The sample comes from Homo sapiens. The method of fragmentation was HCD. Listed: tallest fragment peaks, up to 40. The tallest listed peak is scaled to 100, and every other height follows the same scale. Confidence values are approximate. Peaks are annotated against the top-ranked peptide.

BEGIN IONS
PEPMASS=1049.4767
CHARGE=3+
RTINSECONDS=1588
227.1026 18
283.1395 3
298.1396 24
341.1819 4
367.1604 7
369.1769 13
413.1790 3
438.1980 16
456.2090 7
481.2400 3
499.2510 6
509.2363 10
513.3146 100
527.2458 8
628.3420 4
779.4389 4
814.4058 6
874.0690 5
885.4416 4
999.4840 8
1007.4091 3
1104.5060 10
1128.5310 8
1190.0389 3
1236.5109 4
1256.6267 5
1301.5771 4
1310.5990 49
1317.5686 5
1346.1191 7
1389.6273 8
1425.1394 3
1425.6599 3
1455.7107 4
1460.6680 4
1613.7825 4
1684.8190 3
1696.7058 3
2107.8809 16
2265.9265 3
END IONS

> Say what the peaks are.
| m/z | ion |
|---|---|
| 513.3146 | y5 |
| 628.3420 | y6 |
| 814.4058 | y8 |
| 885.4416 | y9 |
| 999.4840 | y10 |
| 1128.5310 | y11 |
| 1256.6267 | y12 |
| 1455.7107 | y14 |
| 1613.7825 | y16 |
| 1684.8190 | y17 |
| 1104.5060 | y21 2+ |
| 1190.0389 | y23 2+ |
| 1310.5990 | y26 2+ |
| 1346.1191 | y27 2+ |
| 1389.6273 | y28 2+ |
| 1425.1394 | y29 2+ |
| 1460.6680 | y30 2+ |
| 227.1026 | b2 |
| 298.1396 | b3 |
| 369.1769 | b4 |
| 456.2090 | b5 |
| 527.2458 | b6 |
| 1317.5686 | b27 2+ |
| 1301.5771 | y26-H2O 2+ |
| 438.1980 | b5-H2O |
| 509.2363 | b6-H2O |
| 341.1819 | a4 |
| 499.2510 | a6 |
| 413.1790 | PGSGN internal |

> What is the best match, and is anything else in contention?
PEAASAPGSGNPC(cam)HEASAAQKENAGEDPGLAR (confidence 99%)

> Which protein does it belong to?
Dermcidin (DCD, P81605), residues 22 to 53.

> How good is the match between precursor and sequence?
The error is -1.2 ppm relative to the theoretical m/z of 1049.4779.

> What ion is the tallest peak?
m/z 513.3146 is due to y5, that is, the last 5 residues (PGLAR), charge 1+.